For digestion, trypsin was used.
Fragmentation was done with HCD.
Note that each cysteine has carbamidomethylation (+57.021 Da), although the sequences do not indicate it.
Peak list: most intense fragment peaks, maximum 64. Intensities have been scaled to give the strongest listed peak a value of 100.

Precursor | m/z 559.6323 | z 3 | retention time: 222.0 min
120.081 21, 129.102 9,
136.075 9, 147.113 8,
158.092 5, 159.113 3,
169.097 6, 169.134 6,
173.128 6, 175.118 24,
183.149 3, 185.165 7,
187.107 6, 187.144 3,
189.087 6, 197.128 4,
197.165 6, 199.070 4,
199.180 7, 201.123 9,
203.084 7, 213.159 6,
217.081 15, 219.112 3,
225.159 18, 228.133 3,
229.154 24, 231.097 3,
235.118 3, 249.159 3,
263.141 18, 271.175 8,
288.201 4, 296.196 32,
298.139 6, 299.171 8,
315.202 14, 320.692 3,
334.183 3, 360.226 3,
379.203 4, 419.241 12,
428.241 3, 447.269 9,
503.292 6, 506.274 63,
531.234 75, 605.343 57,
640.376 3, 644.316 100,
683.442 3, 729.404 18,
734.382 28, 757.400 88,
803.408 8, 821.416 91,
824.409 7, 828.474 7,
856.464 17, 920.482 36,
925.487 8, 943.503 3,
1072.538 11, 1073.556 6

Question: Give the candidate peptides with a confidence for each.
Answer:
1. RQMDIIVSEVSMIR (prob. 99%)

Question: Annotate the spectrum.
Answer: 158.09 y1-NH3+, 159.11 internal VS-CO, 169.10 internal VS-H2O, 175.12 y1+, 185.17 internal IV-CO, 187.11 internal VS, 189.09 internal SE-CO, 199.07 internal SE-H2O, 213.16 internal IV, 217.08 internal SE, 271.18 y2-NH3+, 288.20 y2+, 379.20 b6++, 419.24 y3+, 506.27 y4+, 531.23 b4+, 605.34 y5+, 644.32 b5+, 729.40 a6+, 734.38 y6+, 757.40 b6+, 803.41 y7-H2O+, 821.42 y7+, 828.47 a7+, 856.46 b7+, 920.48 y8+, 925.49 b8-H2O+, 943.50 b8+, 1072.54 b9+

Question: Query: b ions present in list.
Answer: b4, b5, b6, b7, b8 and b9.

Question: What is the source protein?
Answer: DNA-directed RNA polymerase II subunit RPB2 (POLR2B, P30876), residues 592 to 605.